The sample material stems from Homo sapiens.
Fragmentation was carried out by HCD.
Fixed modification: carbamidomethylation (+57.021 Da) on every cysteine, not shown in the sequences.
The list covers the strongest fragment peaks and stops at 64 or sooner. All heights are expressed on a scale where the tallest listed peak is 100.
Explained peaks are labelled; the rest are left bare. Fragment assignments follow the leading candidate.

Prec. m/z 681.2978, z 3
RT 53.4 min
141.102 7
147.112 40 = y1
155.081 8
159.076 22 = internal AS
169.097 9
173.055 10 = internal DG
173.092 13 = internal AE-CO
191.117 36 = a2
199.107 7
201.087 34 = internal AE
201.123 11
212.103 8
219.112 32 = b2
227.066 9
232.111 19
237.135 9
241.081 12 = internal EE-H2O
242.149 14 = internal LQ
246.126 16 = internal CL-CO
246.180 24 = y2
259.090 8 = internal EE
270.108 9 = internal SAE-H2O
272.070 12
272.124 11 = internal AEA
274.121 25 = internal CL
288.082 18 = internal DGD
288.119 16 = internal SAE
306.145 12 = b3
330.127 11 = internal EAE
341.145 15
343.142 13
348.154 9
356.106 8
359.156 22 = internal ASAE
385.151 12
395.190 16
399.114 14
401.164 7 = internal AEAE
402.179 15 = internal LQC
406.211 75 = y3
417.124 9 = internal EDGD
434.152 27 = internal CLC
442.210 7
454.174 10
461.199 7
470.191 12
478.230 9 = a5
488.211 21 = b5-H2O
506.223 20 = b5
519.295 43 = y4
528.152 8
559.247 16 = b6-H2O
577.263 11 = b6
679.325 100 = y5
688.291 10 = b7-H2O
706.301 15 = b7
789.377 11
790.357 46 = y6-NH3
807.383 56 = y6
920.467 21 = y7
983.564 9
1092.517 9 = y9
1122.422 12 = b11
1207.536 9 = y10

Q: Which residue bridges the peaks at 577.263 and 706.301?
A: The observed gap, 129.038, agrees with the residue mass of glutamate (E), 129.043.

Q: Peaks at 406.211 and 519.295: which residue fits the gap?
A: The residue matching the gap of 113.084 is leucine or isoleucine (L/I), residue mass 113.084.

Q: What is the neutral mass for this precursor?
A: Multiplying (m/z − 1.00728) by 3 gives a neutral mass of 2040.872 Da.

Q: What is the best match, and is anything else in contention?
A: FASAEAEEDGDLQCLCVK - near certain